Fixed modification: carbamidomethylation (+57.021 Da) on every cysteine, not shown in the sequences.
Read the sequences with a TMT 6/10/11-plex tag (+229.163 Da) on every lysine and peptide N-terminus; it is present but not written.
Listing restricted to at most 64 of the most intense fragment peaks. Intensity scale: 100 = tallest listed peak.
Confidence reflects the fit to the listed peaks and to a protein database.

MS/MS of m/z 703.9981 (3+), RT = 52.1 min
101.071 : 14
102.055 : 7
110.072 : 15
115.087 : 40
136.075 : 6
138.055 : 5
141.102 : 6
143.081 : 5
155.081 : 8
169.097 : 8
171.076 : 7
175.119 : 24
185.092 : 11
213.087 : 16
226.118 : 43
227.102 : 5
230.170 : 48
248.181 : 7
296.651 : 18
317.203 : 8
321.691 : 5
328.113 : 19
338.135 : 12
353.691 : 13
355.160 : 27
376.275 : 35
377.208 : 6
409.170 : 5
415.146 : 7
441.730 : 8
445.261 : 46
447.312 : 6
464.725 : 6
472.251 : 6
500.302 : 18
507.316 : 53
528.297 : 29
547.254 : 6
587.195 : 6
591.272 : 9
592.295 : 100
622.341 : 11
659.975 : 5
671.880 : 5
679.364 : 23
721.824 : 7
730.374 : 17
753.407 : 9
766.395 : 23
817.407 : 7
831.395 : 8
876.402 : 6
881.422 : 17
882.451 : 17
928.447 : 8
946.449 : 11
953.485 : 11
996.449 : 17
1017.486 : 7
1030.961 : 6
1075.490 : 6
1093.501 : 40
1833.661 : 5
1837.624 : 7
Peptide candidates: {"SQM[Oxidation]PQEAPDDSGDMK": 0.99}
Elemental formula: C80[13C]8H142N20[15N]2O33S2; Theoretical neutral mass: 2108.9760 Da; Precursor mass error: -1.7 ppm; Explained intensity: 70%; Bonds covered: 13 of 14; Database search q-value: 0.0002; Protein match: Ankycorbin (Rai14, Q9EP71); Neutral mass: 2108.972 Da; Residues whose order the peaks leave open: P4-Q5
Fragment annotation:
101.071 : 14 = Q immonium
102.055 : 7 = E immonium
110.072 : 15 = ?
115.087 : 40 = ?
136.075 : 6 = ?
138.055 : 5 = ?
141.102 : 6 = int. AP-CO
143.081 : 5 = ?
155.081 : 8 = ?
169.097 : 8 = int. AP
171.076 : 7 = ?
175.119 : 24 = ?
185.092 : 11 = int. PD-CO
213.087 : 16 = int. PD
226.118 : 43 = int. PQ
227.102 : 5 = ?
230.170 : 48 = cleaved tag
248.181 : 7 = ?
296.651 : 18 = ?
317.203 : 8 = b1
321.691 : 5 = ?
328.113 : 19 = int. PDD
338.135 : 12 = ?
353.691 : 13 = ?
355.160 : 27 = int. PQE
376.275 : 35 = y1
377.208 : 6 = ?
409.170 : 5 = ?
415.146 : 7 = int. PDDS
441.730 : 8 = ?
445.261 : 46 = b2
447.312 : 6 = ?
464.725 : 6 = ?
472.251 : 6 = ?
500.302 : 18 = ?
507.316 : 53 = y2
528.297 : 29 = b3-CH4SO
547.254 : 6 = y8++
587.195 : 6 = int. PDDSGD
591.272 : 9 = ?
592.295 : 100 = b3
622.341 : 11 = y3
659.975 : 5 = ?
671.880 : 5 = ?
679.364 : 23 = y4
721.824 : 7 = ?
730.374 : 17 = ?
753.407 : 9 = b5-CH4SO
766.395 : 23 = y5
817.407 : 7 = b5
831.395 : 8 = ?
876.402 : 6 = ?
881.422 : 17 = y6
882.451 : 17 = b6-CH4SO
928.447 : 8 = b6-H2O
946.449 : 11 = b6
953.485 : 11 = b7-CH4SO
996.449 : 17 = y7
1017.486 : 7 = b7
1030.961 : 6 = ?
1075.490 : 6 = y8-H2O
1093.501 : 40 = y8
1833.661 : 5 = ?
1837.624 : 7 = ?

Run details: The sample analysed here came from Mus musculus. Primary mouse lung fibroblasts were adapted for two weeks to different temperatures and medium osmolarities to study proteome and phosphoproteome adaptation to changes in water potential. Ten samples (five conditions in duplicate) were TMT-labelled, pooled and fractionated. Conditions of this sample: material: primary lung fibroblasts; tmt channels: control, hypoosmotic, hyperosmotic, low temperature, high temperature (duplicates) mixed in one run. Protein digestion was performed with trypsin. MS2 spectra: HCD, acquired on Q Exactive.